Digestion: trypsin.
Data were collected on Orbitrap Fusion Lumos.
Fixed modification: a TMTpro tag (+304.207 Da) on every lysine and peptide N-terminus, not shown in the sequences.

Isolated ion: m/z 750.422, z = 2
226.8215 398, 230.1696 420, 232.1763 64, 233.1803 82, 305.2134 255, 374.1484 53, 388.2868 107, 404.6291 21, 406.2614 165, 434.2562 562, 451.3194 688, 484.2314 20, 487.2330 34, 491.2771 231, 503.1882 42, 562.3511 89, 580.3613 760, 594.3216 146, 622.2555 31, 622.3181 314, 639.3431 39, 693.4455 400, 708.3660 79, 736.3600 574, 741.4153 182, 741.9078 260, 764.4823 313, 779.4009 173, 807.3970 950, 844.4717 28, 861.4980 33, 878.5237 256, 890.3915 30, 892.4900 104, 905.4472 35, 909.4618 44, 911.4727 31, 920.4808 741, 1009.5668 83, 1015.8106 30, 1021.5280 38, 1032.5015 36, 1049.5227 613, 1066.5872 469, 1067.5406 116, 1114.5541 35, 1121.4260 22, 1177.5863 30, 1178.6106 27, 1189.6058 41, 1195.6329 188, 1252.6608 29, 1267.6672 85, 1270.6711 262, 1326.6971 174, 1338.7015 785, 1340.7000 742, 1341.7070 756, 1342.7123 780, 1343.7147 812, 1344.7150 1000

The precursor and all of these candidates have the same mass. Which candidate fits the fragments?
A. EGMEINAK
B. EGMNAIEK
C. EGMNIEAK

B; EGMNAIEK. Matched b and y fragment ions: 8 for A, 14 for B and 10 for C.

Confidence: 0.99
Peak annotations: y1 +K = 451.3194, y2 +E = 580.3613, y3 +I = 693.4455, y4 +A = 764.4823, y5 +N = 878.5237, y6 +M = 1009.5668, y7 +G = 1066.5872, b1 +E = 434.2562, b2 +G = 491.2771, b3 +M = 622.3181, b4 +N = 736.3600, b5 +A = 807.3970, b6 +I = 920.4808, b7 +E = 1049.5227, y2-H2O = 562.3511, y5-NH3 = 861.4980, b7-NH3 = 1032.5015, a1 = 406.2614, a3 = 594.3216, a4 = 708.3660, a5 = 779.4009, a6 = 892.4900, a7 = 1021.5280, parent-H2O++ = 741.4153, parent-NH3++ = 741.9078, internal GMNA = 374.1484, whole tag = 305.2134